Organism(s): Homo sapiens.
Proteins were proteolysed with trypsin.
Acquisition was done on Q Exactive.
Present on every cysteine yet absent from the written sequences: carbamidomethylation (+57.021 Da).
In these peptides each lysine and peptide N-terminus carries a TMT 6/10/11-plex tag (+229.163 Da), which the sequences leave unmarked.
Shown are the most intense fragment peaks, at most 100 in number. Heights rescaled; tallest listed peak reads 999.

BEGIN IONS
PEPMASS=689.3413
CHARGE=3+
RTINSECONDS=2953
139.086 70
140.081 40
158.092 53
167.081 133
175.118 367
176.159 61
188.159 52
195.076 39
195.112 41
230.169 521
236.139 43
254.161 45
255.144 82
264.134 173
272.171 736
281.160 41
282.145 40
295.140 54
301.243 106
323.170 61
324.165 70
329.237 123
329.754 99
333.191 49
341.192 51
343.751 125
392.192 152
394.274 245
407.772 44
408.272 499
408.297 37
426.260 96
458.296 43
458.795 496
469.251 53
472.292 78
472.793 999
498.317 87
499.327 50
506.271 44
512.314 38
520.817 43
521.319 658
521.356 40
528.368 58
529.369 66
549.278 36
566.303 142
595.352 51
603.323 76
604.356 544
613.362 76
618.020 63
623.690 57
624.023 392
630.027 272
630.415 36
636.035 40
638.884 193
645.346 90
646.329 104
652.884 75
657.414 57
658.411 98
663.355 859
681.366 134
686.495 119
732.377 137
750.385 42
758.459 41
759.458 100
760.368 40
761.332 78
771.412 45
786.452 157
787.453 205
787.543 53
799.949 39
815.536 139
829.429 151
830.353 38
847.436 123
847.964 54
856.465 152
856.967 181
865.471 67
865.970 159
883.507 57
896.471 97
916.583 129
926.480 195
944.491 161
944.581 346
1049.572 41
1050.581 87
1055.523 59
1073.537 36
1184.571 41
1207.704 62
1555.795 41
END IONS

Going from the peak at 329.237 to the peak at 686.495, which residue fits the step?
The gap equals 357.258 and corresponds to lysine (K) with a TMT 6/10/11-plex tag, which has a residue mass of 357.258.

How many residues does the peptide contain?
Its length is 13 residues.

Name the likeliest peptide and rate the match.
VKEEPPS[Phospho]PPQS[Phospho]PR
Confidence: 0.99
Close rivals: none close

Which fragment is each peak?
* 175.118 = y1
* 272.171 = y2
* 761.332 = y6
* 329.237 = b1
* 686.495 = b2
* 343.751 = b2^2
* 815.536 = b3
* 408.272 = b3^2
* 944.581 = b4
* 472.793 = b4^2
* 521.319 = b5^2
* 158.092 = y1-NH3
* 254.161 = y2-H2O
* 255.144 = y2-NH3
* 341.192 = y3-H3PO4
* 469.251 = y4-H3PO4
* 566.303 = y5-H3PO4
* 663.355 = y6-H3PO4
* 830.353 = y7-H3PO4
* 512.314 = b5-H2O^2
* 1207.704 = b7-H3PO4
* 604.356 = b7-H3PO4^2
* 652.884 = b8-H3PO4^2
* 301.243 = a1
* 787.543 = a3
* 916.583 = a4
* 195.112 = int. PP
* 323.170 = int. PPQ
* 230.169 = whole tag